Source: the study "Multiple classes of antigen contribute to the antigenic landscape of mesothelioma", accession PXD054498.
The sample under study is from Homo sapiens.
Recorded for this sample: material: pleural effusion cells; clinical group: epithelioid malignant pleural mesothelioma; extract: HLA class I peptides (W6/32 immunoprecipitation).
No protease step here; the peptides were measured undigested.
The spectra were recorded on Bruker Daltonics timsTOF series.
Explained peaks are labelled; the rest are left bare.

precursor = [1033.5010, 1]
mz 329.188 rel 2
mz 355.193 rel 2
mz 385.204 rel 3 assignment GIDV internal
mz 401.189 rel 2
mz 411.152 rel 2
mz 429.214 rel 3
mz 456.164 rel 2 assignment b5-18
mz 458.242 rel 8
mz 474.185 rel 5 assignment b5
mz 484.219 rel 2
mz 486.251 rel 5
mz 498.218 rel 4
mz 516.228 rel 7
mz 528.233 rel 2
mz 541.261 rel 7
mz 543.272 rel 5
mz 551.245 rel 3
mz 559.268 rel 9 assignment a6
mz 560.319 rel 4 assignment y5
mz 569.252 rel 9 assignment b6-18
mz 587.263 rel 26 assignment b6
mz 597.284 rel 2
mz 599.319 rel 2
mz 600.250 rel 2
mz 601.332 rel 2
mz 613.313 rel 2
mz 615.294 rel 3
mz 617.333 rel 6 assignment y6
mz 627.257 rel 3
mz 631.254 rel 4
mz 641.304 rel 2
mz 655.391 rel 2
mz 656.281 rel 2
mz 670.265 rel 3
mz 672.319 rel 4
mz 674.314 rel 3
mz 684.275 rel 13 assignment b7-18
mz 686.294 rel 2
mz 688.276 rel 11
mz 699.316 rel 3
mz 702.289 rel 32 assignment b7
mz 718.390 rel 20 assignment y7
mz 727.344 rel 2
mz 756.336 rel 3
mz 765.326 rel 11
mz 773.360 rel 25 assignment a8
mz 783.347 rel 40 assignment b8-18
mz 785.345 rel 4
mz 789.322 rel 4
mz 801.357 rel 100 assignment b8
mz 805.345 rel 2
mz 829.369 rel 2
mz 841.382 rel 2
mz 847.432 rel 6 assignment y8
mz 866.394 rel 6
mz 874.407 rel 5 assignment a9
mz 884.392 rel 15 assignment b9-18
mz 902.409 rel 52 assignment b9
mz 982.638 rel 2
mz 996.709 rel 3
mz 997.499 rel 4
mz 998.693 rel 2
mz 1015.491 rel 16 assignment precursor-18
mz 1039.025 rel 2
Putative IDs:
- GEETGIDVTL 99%
Molecular formula: C43H72N10O19 | Calculated monoisotopic mass: 1032.4975 Da | Intensity explained: 72% | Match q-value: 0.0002